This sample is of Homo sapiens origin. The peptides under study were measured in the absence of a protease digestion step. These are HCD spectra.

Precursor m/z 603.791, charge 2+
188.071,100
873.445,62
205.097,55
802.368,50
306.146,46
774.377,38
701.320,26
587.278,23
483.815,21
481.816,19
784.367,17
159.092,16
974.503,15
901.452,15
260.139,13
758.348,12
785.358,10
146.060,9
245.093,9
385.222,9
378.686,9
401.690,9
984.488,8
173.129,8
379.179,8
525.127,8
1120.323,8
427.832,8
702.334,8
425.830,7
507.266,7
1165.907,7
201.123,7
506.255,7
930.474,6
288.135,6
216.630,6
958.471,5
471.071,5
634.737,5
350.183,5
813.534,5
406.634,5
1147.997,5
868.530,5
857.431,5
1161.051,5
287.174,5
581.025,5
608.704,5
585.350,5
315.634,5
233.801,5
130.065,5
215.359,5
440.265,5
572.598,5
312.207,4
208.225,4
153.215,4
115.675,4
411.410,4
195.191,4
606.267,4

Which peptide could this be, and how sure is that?
1. EVRSDNTVTW	confident

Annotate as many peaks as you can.
205.097 = y1, 802.368 = b7, 306.146 = y2, 774.377 = a7, 701.320 = b6, 587.278 = b5, 784.367 = b7-H2O, 159.092 = immonium W, 385.222 = b3, 401.690 = b7²⁺, 984.488 = b9-H2O, 201.123 = a2, 506.255 = y4, 288.135 = y2-H2O